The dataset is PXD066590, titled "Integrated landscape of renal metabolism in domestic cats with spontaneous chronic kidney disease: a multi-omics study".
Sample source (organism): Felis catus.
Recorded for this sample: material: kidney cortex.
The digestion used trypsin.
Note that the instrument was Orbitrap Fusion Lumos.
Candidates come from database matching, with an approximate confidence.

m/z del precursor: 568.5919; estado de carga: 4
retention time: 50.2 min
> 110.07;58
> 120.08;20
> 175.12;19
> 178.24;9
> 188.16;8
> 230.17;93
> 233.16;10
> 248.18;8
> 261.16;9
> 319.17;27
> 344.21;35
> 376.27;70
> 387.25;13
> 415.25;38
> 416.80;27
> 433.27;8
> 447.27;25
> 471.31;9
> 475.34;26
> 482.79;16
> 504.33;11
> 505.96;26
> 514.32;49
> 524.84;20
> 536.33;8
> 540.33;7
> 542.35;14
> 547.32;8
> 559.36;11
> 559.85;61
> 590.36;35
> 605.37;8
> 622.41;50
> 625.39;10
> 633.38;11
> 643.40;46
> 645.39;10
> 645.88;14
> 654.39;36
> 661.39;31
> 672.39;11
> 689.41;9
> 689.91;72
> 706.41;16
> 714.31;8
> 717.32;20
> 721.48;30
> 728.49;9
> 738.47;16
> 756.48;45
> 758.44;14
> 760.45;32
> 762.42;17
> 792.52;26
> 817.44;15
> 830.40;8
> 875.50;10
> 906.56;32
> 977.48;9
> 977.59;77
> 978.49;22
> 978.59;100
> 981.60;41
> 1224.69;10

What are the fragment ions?
376.27 y1 +K(+229.16); 416.80 y3²⁺ +VK(+229.16); 524.84 y5²⁺ +TD; 590.36 y6²⁺ +M; 654.39 y7²⁺ +Q; 689.91 y8²⁺ +A; 758.44 y9²⁺ +H; 505.96 y9³⁺; 471.31 b2 +(+229.16)-QI; 542.35 b3 +A; 643.40 b4 +T; 756.48 b5 +L; 447.27 b6²⁺ +H; 482.79 b7²⁺ +A; 645.39 y7-H2O²⁺; 645.88 y7-NH3²⁺; 625.39 b4-H2O; 738.47 b5-H2O; 728.49 a5; 110.07 H immonium; 230.17 cleaved tag

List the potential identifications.
(+229.16)-QIATLHAQMTDVK(+229.16)K(+229.16) (confidence 99%)

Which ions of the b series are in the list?
b2, b3, b4, b5, b6 and b7.